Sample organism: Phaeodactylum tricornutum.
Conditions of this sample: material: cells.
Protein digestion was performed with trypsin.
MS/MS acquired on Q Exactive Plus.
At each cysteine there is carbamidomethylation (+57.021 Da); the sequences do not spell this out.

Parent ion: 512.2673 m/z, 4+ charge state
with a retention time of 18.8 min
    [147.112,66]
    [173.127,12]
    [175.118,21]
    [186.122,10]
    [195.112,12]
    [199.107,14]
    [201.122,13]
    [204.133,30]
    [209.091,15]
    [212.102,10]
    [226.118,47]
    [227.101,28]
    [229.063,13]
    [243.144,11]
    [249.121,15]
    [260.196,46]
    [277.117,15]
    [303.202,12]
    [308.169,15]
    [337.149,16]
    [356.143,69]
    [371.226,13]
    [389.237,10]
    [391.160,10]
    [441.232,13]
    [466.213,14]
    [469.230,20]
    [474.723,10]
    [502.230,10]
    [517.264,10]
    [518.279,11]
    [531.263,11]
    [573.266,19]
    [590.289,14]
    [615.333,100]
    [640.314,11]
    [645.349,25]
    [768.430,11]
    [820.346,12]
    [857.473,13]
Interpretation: KFENAKDDLQNKPEEIK, almost certain
Modified residues: none | Chemical formula: C89H144N24O31 | Calculated monoisotopic mass: 2045.0429 Da | Precursor error: -1.4 ppm | Bonds covered: 9 of 16 | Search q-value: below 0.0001 | Protein: Elongation factor Ts, chloroplastic (tsf, Q9TK50) | Protein's organism: Phaeodactylum tricornutum | Measured neutral mass: 2045.040 Da
Peak annotations: y5 (615.33) | int(PEE) (356.14) | y1 (147.11) | y2 (260.20) | int(PE) (227.10) | int(PEEI) (469.23) | b5-NH3 (573.27) | int(FE-CO) (249.12) | y5 2+ (308.17) | int(FE) (277.12) | int(PE-H2O) (209.09) | int(PE-CO) (199.11) | b5 (590.29) | b8-NH3 2+ (466.21) | y3-H2O (371.23) | y7 (857.47) | y4 (518.28) | b9 2+ (531.26) | int(NK) (243.14) | y3 (389.24) | b4-NH3 (502.23) | int(FEN) (391.16) | b8 2+ (474.72)